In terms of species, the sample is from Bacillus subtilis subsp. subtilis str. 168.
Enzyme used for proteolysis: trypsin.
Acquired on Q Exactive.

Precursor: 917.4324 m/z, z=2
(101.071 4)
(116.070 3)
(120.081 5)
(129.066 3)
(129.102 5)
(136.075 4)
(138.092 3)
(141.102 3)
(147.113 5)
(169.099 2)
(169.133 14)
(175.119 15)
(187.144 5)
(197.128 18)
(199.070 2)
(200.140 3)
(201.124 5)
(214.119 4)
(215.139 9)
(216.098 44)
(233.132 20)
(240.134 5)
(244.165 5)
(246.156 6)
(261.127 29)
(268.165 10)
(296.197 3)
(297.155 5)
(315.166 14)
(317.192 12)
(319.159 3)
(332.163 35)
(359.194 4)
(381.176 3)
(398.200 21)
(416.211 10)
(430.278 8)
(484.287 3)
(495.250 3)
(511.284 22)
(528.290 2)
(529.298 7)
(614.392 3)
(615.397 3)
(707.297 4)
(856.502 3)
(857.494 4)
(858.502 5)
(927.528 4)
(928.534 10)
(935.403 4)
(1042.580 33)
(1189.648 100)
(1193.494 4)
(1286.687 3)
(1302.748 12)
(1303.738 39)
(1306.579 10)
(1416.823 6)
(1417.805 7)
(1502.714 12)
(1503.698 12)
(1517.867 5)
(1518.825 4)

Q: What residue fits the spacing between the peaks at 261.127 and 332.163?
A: Gap: 71.036 | Match: alanine (A) | Residue mass: 71.037

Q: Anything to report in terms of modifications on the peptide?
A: Yes - oxidation on M1.

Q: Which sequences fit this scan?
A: M(ox)IAPVLEELDQEMGDK, probability 99%

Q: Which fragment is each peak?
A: 101.071 is immonium Q; 129.102 is y1-H2O; 147.113 is y1; 197.128 is b2-CH4SO; 233.132 is a2; 261.127 is b2; 268.165 is b3-CH4SO; 319.159 is y3; 332.163 is b3; 528.290 is b5; 707.297 is y6; 935.403 is y8; 1193.494 is y10; 1306.579 is y11; 1502.714 is y13

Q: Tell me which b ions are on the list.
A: b2, b3 and b5.

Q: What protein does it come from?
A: Thioredoxin (trxA, P14949), residues 34 to 49.

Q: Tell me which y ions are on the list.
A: y1, y3, y6, y8, y10, y11 and y13.